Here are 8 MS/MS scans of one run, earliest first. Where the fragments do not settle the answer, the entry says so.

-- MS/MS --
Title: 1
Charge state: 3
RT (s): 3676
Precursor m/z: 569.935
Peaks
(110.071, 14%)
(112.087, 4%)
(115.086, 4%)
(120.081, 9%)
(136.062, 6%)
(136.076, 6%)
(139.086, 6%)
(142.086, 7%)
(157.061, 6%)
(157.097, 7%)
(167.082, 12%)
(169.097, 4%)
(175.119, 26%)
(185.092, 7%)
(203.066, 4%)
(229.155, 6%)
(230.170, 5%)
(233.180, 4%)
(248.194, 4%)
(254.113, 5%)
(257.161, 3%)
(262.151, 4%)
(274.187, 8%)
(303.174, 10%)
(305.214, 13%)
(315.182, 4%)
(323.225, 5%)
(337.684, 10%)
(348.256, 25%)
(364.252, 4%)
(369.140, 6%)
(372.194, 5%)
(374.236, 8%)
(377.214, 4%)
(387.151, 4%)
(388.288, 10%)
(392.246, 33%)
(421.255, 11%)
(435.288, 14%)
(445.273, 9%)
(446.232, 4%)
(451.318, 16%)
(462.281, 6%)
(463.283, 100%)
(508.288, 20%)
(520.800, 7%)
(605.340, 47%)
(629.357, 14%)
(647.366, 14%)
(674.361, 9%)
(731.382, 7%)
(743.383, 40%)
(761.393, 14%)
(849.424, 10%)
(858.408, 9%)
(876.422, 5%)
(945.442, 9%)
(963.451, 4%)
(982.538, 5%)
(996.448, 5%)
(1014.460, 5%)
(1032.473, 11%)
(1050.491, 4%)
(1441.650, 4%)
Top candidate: [TMTpro]-SAPSSDSS[Phospho]PSFVR (near certain, 98%)
Assignments: 175.119: y1, 274.187: y2, 421.255: y3, 508.288: y4, 605.340: y5, 303.174: y5^2, 392.246: b1, 463.283: b2, 647.366: b4, 849.424: b6, 257.161: y2-17, 674.361: y6-98, 337.684: y6-98^2, 761.393: y7-98, 876.422: y8-98, 963.451: y9-98, 1050.491: y10-98, 445.273: b2-18, 629.357: b4-18, 364.252: a1, 435.288: a2, 157.097: internal PS-28, 167.082: internal PS-18, 169.097: internal AP, 185.092: internal PS, 203.066: internal SD, 387.151: internal PSSD, 112.087: imm. R-17, 120.081: imm. F, 305.214: tag ion

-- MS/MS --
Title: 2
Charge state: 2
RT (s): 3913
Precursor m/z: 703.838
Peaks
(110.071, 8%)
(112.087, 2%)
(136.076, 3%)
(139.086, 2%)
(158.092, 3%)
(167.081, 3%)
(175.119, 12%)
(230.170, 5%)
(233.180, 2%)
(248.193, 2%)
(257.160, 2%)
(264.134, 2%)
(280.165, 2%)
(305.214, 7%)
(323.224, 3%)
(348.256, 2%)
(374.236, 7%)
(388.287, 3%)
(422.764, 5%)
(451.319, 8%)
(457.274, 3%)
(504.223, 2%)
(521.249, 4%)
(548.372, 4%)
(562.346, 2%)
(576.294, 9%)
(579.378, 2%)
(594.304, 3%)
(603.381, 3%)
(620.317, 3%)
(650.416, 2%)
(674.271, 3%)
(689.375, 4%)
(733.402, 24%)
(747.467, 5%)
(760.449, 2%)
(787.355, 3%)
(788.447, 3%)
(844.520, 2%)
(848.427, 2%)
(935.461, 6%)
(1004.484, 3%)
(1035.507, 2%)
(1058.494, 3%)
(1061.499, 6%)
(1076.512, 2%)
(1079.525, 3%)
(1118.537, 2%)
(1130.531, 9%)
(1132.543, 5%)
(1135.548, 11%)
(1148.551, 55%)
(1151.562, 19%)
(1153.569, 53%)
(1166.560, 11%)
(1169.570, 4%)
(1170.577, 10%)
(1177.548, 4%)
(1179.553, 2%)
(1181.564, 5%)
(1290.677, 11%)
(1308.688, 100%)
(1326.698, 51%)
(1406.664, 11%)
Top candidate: [TMTpro]-S[Phospho]SDIVSC[Carbamidomethyl]VR (very likely, 90%)
Assignments: 175.119: y1, 521.249: y4, 620.317: y5, 733.402: y6, 848.427: y7, 935.461: y8, 674.271: b3, 787.355: b4, 158.092: y1-17, 257.160: y2-17, 504.223: y4-17, 576.294: b3-98, 689.375: b4-98, 788.447: b5-98, 1035.507: b7-98, 1406.664: p, 112.087: imm. R-17, 305.214: tag ion

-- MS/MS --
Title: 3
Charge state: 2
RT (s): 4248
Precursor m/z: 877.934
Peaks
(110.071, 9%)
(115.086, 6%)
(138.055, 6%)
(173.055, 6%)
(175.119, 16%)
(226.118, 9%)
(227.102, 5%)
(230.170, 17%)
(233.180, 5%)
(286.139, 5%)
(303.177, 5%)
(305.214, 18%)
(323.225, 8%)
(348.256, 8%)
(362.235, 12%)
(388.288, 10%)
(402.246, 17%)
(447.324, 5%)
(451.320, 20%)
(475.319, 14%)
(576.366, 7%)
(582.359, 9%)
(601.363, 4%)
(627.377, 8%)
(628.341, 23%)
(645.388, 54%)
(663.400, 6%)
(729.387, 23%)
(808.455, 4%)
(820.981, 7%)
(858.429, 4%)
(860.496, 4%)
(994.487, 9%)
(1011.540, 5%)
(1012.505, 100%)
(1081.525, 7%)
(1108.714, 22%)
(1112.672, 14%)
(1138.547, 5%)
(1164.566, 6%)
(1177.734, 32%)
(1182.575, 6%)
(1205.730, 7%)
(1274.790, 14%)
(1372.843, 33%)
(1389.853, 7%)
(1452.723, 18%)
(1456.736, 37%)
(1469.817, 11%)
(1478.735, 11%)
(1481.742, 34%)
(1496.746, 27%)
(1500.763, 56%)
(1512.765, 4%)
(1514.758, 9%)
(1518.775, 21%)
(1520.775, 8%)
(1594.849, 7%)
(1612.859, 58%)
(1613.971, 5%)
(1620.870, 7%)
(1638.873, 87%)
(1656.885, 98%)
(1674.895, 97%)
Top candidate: [TMTpro]-GLTS[Phospho]PGETPEVGAR (near certain, 99%)
Assignments: 175.119: y1, 303.177: y3, 402.246: y4, 628.341: y6, 729.387: y7, 858.429: y8, 1012.505: y10, 362.235: b1, 475.319: b2, 576.366: b3, 994.487: y10-18, 1081.525: y11-98, 1182.575: y12-98, 645.388: b4-98, 447.324: a2, 286.139: internal EVG, 305.214: tag ion

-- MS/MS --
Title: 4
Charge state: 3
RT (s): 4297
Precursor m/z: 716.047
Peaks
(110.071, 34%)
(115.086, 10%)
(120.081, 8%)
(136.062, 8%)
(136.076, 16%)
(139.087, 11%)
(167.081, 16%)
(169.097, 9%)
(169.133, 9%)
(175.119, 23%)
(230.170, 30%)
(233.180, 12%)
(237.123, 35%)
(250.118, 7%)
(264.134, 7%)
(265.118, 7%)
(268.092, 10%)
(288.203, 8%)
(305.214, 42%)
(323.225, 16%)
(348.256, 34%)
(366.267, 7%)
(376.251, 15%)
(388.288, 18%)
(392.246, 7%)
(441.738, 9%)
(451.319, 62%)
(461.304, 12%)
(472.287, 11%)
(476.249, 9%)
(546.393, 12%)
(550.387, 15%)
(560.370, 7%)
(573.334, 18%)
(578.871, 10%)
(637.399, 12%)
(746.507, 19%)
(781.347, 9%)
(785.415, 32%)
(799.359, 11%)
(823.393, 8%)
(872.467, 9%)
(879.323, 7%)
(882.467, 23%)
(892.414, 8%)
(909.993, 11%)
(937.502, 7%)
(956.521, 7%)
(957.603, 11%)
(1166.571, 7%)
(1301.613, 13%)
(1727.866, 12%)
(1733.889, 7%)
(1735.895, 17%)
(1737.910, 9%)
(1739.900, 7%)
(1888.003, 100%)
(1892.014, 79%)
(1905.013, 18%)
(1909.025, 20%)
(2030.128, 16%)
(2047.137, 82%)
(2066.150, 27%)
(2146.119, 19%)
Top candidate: [TMTpro]-AGGMSDS[Phospho]SK[TMTpro]WK[TMTpro] (likely, 80%); or [TMTpro]-AGGMS[Phospho]DSSK[TMTpro]WK[TMTpro] (long shot, 10%)
Positional isomers that this scan does not fully resolve.
Assignments (top candidate): 451.319: y1, 637.399: y2, 578.871: y4^2, 376.251: b1, 823.393: b6, 472.287: b3-18, 892.414: b7-98, 348.256: a1, 2146.119: p, 305.214: tag ion

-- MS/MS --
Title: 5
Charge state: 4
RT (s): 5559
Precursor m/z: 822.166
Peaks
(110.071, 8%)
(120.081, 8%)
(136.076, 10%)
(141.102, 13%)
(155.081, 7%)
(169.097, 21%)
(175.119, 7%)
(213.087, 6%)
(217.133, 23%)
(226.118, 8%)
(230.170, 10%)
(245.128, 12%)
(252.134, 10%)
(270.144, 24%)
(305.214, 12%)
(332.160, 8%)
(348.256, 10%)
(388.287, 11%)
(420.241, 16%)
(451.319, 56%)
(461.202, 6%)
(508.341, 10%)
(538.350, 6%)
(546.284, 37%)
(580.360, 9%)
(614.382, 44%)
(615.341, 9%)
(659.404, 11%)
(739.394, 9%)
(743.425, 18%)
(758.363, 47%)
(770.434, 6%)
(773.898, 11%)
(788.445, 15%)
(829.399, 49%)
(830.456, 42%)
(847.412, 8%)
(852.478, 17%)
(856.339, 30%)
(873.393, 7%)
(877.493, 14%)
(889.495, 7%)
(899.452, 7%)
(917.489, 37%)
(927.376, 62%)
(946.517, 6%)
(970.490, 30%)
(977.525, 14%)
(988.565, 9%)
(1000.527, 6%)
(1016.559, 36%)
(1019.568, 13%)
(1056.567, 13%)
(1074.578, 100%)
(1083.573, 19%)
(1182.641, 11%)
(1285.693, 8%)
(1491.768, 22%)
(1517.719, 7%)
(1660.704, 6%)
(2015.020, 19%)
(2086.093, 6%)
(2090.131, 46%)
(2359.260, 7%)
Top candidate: [TMTpro]-DGS[Phospho]PDAPATPEK[TMTpro]EEVPFSEYK[TMTpro] (near certain, 99%)
Assignments: 451.319: y1, 614.382: y2, 743.425: y3, 830.456: y4, 977.525: y5, 1074.578: y6, 2090.131: y12, 2359.260: y15, 420.241: b1, 856.339: b5, 927.376: b6, 1056.567: y6-18, 546.284: b3-98, 758.363: b5-98, 829.399: b6-98, 2015.020: b14-98, 141.102: internal AP-28, 169.097: internal AP, 213.087: internal PD, 217.133: internal PF-28, 245.128: internal PF, 252.134: internal PAT-18, 270.144: internal PAT, 332.160: internal PFS, 461.202: internal PFSE, 659.404: internal PEK[TMTpro], 788.445: internal PEK[TMTpro]E, 917.489: internal PEK[TMTpro]EE, 1016.559: internal PEK[TMTpro]EEV, 120.081: imm. F, 136.076: imm. Y, 305.214: tag ion

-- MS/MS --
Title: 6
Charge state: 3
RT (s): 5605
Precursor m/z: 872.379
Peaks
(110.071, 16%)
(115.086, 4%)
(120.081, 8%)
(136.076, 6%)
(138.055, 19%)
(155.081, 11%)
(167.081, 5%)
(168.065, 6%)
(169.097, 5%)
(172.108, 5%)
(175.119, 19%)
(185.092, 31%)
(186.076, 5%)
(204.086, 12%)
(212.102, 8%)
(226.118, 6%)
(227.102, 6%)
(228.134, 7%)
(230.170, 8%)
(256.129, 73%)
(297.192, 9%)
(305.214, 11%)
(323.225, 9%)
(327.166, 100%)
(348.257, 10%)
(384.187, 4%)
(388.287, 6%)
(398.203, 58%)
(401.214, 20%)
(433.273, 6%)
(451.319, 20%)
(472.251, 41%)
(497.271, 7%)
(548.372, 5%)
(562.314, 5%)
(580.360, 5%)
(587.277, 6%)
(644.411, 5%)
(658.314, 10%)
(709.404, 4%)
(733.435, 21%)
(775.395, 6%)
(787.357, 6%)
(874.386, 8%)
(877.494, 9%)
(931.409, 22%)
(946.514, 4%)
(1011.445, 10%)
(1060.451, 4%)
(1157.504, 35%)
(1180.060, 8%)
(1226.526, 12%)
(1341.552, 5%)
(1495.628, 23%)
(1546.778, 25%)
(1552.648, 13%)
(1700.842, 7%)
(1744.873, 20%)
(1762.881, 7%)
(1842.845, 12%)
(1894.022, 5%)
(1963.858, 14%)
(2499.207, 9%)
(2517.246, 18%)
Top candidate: [Acetyl]-AAAAAVGPGLGSGPGDS[Phospho]PEGSEADAPER (near certain, 98%)
Assignments: 175.119: y1, 401.214: y3, 472.251: y4, 587.277: y5, 658.314: y6, 787.357: y7, 874.386: y8, 931.409: y9, 1060.451: y10, 1157.504: y11, 185.092: b2, 256.129: b3, 327.166: b4, 398.203: b5, 497.271: b6, 384.187: y3-17, 1226.526: y12-98, 1341.552: y13-98, 1495.628: y15-98, 1552.648: y16-98, 1963.858: y21-98, 167.081: b2-18, 228.134: a3, 155.081: internal GP, 169.097: internal AP, 212.102: internal GPG, 227.102: internal PE

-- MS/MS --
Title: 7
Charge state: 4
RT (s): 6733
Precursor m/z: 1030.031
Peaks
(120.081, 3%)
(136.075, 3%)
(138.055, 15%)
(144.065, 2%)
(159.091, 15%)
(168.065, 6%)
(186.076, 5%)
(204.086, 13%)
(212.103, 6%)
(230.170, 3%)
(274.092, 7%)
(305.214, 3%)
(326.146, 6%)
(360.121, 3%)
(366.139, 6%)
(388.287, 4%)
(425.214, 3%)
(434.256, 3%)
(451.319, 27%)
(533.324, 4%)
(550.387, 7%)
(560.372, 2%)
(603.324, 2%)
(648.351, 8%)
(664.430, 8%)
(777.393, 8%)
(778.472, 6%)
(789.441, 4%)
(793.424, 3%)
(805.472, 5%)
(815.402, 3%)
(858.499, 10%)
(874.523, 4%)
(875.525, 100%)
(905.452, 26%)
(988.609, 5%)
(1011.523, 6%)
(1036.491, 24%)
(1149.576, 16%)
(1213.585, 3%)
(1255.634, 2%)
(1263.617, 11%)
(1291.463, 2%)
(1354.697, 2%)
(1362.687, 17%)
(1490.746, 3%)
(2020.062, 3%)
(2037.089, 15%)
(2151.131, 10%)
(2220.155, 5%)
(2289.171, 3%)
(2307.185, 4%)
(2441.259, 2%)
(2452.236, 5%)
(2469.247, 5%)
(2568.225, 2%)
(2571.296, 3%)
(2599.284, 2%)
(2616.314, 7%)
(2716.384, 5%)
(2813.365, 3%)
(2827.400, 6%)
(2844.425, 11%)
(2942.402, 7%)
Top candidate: [TMTpro]-EVDEQMLNVQNK[TMTpro]NS[Phospho]SYFVEWIPNNVK[TMTpro] (likely, 70%); or [TMTpro]-EVDEQMLNVQNK[TMTpro]NSS[Phospho]YFVEWIPNNVK[TMTpro] (long shot, 30%)
Positional isomers that this scan does not fully resolve.
Assignments (top candidate): 451.319: y1, 550.387: y2, 664.430: y3, 778.472: y4, 875.525: y5, 988.609: y6, 434.256: b1, 533.324: b2, 648.351: b3, 777.393: b4, 905.452: b5, 1036.491: b6, 1149.576: b7, 1263.617: b8, 1362.687: b9, 1490.746: b10, 2037.089: b12, 2151.131: b13, 2568.225: b16, 858.499: y5-17, 2020.062: b12-17, 2220.155: b14-98, 2307.185: b15-98, 2716.384: b18-98, 212.103: internal PN, 326.146: internal PNN, 425.214: internal PNNV, 120.081: imm. F, 136.075: imm. Y, 159.091: imm. W, 305.214: tag ion

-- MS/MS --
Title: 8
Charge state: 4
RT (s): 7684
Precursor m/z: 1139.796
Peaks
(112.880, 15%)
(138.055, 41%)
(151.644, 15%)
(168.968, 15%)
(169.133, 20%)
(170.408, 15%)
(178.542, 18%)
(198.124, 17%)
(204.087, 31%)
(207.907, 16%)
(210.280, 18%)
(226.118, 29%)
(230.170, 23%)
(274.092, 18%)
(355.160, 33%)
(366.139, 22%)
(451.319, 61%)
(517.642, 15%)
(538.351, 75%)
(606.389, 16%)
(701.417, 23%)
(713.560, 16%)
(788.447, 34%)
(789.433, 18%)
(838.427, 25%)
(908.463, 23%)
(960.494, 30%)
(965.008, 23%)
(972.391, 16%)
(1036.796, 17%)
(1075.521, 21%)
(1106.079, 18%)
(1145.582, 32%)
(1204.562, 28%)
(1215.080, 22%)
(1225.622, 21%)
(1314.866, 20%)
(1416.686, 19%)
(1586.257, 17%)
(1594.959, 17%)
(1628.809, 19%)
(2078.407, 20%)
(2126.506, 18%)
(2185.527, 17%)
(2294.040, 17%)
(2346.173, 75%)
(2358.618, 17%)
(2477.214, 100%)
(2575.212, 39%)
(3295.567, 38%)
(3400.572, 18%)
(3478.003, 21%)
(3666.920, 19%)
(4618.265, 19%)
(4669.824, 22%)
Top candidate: [TMTpro]-YVS[Phospho]SDGTEK[TMTpro]EEITMQGMPQEPVNIEDGDSYSK[TMTpro] (toss-up, 45%); or [TMTpro]-YVSS[Phospho]DGTEK[TMTpro]EEITMQGMPQEPVNIEDGDSYSK[TMTpro] (toss-up, 40%); or [TMTpro]-YVSSDGT[Phospho]EK[TMTpro]EEITMQGMPQEPVNIEDGDSYSK[TMTpro] (long shot, 5%)
Positional isomers that this scan does not fully resolve.
Assignments (top candidate): 451.319: y1, 538.351: y2, 701.417: y3, 788.447: y4, 960.494: y6, 1075.521: y7, 1204.562: y8, 2575.212: b17, 838.427: b5-98, 908.463: b11-98^2, 965.008: b12-98^2, 2346.173: b16-98, 2477.214: b17-98, 198.124: internal PQ-28, 226.118: internal PQ, 355.160: internal PQE

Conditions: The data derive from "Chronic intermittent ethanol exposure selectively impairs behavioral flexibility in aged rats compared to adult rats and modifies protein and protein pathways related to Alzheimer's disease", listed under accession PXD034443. The material is from Rattus norvegicus. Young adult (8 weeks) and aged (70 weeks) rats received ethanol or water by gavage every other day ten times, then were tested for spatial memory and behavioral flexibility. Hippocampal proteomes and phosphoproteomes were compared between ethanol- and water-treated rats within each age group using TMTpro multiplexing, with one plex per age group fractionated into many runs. Conditions of this sample: material: hippocampus; time: aged (70 weeks old at start); extract: phosphopeptide enrichment; tmt mix: ethanol gavage and water gavage rats; fraction: 4. Cleavage enzyme: trypsin. Acquired on Q Exactive HF.